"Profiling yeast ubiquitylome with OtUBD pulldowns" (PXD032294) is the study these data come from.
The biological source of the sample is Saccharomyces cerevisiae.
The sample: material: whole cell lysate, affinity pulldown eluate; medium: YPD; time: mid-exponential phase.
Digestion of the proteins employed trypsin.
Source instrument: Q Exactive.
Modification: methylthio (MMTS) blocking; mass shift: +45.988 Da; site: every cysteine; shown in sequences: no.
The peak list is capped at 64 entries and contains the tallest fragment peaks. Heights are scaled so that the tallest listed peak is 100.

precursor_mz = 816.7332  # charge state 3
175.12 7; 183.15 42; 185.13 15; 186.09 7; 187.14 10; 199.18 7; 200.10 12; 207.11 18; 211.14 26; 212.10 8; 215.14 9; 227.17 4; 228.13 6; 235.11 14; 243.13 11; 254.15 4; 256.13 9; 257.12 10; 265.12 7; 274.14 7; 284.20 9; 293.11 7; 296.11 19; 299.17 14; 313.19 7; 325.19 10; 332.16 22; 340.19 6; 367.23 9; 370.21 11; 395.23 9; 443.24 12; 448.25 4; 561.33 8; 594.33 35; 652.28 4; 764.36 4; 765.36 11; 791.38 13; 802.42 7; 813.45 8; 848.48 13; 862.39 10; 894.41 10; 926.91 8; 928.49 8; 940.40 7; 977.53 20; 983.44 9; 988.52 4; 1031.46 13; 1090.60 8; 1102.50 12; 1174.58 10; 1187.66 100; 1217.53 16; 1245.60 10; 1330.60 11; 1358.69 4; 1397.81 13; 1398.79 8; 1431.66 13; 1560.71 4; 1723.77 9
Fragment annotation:
m/z 296.11: y2
m/z 652.28: y5
m/z 765.36: y6
m/z 894.41: y7
m/z 1031.46: y8
m/z 1102.50: y9
m/z 1217.53: y10
m/z 1330.60: y11
m/z 1431.66: y12
m/z 1560.71: y13
m/z 1723.77: y14
m/z 862.39: y14++
m/z 926.91: y15++
m/z 983.44: y16++
m/z 185.13: b2
m/z 313.19: b3
m/z 370.21: b4
m/z 257.12: int AQG
m/z 284.20: int GLI
m/z 299.17: int QGL
Matches:
1. LAQGLIEYETLDAHEIEQVCK | 99%
Precursor error: +2.7 ppm
Explained intensity: 28%
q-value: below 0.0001
Protein's organism: Saccharomyces cerevisiae
Neutral mass: 2447.178 Da